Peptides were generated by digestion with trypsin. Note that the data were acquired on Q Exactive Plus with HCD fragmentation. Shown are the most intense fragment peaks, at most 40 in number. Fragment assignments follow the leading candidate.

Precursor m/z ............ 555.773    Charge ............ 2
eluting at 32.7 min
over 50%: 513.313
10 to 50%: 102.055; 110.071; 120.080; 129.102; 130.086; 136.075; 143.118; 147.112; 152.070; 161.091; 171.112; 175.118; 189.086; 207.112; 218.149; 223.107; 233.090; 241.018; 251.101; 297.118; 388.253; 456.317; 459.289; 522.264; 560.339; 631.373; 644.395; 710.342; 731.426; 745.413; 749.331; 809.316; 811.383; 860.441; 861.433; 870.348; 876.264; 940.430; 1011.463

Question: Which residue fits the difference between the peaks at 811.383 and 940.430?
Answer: The step is 129.047; glutamate (E) has residue mass 129.043 and matches it.

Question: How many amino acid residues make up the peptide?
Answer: 11 amino acid residues.

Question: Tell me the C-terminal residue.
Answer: Residue: lysine (K).

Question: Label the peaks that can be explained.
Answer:
* 102.055 = immonium E
* 120.080 = immonium F
* 129.102 = y1-H2O
* 130.086 = y1-NH3
* 143.118 = a2
* 147.112 = y1
* 171.112 = b2
* 522.264 = y5
* 710.342 = y7
* 811.383 = y8
* 940.430 = y9
* 1011.463 = y10

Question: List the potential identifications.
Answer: VAETTSFGGNK
Conf.: very strong

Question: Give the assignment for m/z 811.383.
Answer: The m/z 811.383 peak is y8, meaning the last 8 residues (TTSFGGNK), charge 1+.